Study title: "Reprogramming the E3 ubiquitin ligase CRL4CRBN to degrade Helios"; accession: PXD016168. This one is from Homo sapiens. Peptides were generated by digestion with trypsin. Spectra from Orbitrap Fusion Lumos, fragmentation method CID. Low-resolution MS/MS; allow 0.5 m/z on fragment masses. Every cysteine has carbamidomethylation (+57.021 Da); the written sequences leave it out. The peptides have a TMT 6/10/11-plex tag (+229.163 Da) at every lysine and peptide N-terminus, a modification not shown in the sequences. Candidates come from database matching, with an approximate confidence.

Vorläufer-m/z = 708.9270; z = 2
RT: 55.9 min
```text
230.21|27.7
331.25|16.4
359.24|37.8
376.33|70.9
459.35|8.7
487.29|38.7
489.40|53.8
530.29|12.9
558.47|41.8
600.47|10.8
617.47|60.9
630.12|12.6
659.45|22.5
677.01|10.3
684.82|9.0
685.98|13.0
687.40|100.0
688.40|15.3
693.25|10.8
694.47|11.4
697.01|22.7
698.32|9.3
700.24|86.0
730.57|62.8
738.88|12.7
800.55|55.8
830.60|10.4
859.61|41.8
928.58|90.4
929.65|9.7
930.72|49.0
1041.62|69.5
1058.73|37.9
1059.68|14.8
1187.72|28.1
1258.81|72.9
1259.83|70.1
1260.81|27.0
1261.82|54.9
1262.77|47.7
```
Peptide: EQAEIQIK [confident, 99%]
Calculated monoisotopic mass: 1415.8390 Da
Precursor mass error: +0.3 ppm
Intensity explained: 69%
Backbone bonds with an ion: 7 of 7
Source protein: Centromere protein F (CENPF, P49454)
Protein positions: 2244-2251
Neutral mass: 1415.839 Da
Order not fixed by the main ion series: none
Assignments:
```text
230.21|27.7 = ?
331.25|16.4 = a1+
359.24|37.8 = b1+
376.33|70.9 = y1+
459.35|8.7 = a2+
487.29|38.7 = b2+
489.40|53.8 = y2+
530.29|12.9 = a3+
558.47|41.8 = b3+
600.47|10.8 = y3-NH3+
617.47|60.9 = y3+
630.12|12.6 = ?
659.45|22.5 = a4+
677.01|10.3 = ?
684.82|9.0 = ?
685.98|13.0 = ?
687.40|100.0 = b4+
688.40|15.3 = b4+ 13C
693.25|10.8 = ?
694.47|11.4 = ?
697.01|22.7 = ?
698.32|9.3 = ?
700.24|86.0 = parent-H2O++
730.57|62.8 = y4+
738.88|12.7 = ?
800.55|55.8 = b5+
830.60|10.4 = ?
859.61|41.8 = y5+
928.58|90.4 = b6+
929.65|9.7 = b6+ 13C
930.72|49.0 = y6+
1041.62|69.5 = b7+
1058.73|37.9 = y7+
1059.68|14.8 = y7+ 13C
1187.72|28.1 = ?
1258.81|72.9 = ?
1259.83|70.1 = ?
1260.81|27.0 = ?
1261.82|54.9 = ?
1262.77|47.7 = ?
```